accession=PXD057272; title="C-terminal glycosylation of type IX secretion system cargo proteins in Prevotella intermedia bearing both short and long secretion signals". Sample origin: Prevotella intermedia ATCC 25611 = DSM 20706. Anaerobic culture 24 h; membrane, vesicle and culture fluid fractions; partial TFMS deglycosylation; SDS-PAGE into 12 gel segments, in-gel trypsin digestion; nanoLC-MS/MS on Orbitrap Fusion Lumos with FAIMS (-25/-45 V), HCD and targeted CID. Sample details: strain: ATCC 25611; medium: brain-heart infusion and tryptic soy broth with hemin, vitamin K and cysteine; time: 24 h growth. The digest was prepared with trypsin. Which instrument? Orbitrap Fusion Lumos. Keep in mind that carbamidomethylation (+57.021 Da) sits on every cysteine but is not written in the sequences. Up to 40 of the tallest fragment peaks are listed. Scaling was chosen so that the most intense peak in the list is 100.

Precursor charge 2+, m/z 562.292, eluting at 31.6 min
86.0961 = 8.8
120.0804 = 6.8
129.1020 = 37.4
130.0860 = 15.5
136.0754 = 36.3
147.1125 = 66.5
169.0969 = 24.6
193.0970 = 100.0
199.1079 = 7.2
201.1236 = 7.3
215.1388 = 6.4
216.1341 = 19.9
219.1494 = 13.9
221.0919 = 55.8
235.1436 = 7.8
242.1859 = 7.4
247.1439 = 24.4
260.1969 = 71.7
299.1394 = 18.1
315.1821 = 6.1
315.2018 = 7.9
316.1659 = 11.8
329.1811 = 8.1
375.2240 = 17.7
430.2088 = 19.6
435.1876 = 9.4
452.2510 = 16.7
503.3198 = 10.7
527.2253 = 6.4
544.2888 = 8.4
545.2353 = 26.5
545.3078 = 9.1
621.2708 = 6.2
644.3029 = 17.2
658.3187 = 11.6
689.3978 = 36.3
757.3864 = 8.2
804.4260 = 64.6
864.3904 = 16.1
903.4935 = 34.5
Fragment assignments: immonium L/I at 86.0961; y1-H2O at 129.1020; y1-NH3 at 130.0860; immonium Y at 136.0754; y1 at 147.1125; a2 at 193.0970; b2 at 221.0919; y2-H2O at 242.1859; y2 at 260.1969; internal WK at 315.1821; y3 at 375.2240; internal DWK at 430.2088; b4 at 435.1876; y7++ at 452.2510; y4 at 503.3198; internal DWKD at 545.2353; b5 at 621.2708; y5 at 689.3978; y6 at 804.4260; b7 at 864.3904; y7 at 903.4935
Top hit: GYVDWKDIK (0.99)
Theoretical neutral mass: 1122.5710 Da | Bond coverage: 7 of 8 | Neutral mass: 1122.569 Da